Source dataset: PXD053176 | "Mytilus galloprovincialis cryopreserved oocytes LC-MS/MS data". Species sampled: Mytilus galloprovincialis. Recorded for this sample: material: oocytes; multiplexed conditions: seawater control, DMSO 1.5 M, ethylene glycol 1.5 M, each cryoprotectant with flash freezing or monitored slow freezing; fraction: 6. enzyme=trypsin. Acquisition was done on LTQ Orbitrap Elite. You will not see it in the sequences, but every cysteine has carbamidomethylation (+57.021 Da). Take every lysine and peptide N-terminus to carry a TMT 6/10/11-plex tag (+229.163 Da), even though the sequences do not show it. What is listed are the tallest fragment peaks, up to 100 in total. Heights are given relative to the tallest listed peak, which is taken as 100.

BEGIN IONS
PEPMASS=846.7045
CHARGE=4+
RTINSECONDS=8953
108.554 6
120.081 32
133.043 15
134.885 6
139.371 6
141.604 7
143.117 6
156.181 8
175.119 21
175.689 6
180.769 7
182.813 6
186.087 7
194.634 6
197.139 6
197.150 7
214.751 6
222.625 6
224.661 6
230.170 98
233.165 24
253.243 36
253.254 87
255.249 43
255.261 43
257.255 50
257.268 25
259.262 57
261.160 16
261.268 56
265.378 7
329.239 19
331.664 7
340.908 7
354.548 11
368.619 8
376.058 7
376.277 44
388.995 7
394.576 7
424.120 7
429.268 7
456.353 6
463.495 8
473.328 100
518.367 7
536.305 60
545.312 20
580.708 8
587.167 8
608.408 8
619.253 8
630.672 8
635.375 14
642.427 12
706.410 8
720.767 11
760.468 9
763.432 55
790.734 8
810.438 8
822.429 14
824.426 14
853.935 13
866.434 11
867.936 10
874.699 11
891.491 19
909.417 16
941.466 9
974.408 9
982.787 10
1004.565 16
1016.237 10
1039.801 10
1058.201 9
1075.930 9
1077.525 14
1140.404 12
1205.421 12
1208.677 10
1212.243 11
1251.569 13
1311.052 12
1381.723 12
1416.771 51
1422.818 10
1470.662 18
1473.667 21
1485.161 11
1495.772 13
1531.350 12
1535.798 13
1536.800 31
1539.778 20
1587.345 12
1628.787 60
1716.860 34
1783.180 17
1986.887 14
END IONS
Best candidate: VTDGKDNIDACSFGASGLILQGAVCK, high, 99%
Mods: only the fixed ones; Chemical formula: C137[13C]12H246N35[15N]3O46S2; Mass error: +1.6 ppm; Intensity explained: 30%; Taxon: Mytilus galloprovincialis
Assigned peaks: 120.081: immonium F, 133.043: immonium C(cam), 230.170: cleaved tag, 329.239: b(1), 376.277: y(1), 536.305: y(2), 545.312: b(3), 635.375: y(3), 706.410: y(4), 763.432: y(5), 824.426: b(11)++, 867.936: b(12)++, 891.491: y(6), 941.466: b(13)++, 1004.565: y(7), 1077.525: b(17)++, 1416.771: b(9), 1495.772: b(25)-H2O++, 1716.860: b(12)-H2O